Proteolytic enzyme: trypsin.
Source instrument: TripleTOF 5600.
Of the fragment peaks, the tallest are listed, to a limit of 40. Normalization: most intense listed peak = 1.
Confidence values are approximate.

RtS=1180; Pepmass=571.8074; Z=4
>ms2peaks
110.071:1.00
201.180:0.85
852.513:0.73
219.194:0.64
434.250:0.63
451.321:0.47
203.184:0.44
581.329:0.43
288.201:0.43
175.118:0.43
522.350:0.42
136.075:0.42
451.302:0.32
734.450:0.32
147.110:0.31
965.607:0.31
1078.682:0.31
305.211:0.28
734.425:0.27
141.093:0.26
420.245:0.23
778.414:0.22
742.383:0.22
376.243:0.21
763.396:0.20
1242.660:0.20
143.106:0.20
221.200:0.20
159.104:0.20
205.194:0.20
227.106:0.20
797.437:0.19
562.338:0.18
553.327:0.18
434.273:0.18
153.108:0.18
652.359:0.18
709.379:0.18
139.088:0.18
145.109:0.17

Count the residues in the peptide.
The peptide has 16 residues.

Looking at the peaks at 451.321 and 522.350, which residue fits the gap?
Observed 71.029, residue mass 71.037, matched to alanine (A).

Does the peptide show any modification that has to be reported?
Yes: an iTRAQ 8-plex tag on the N-terminus, deamidation on N14 and an iTRAQ 8-plex tag on K16.

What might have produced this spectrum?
{"(+304.21)-EFAGSFVNVSHAPN(+0.98)AK(+304.21)": "good"}

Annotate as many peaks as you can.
[(110.071, "Imm-H"), (305.211, "intact tag"), (434.250, "b1"), (451.321, "y1"), (522.350, "y2"), (553.327, "a2"), (581.329, "b2"), (652.359, "b3"), (709.379, "b4"), (734.425, "y4"), (778.414, "b5-H2O"), (1242.660, "y9")]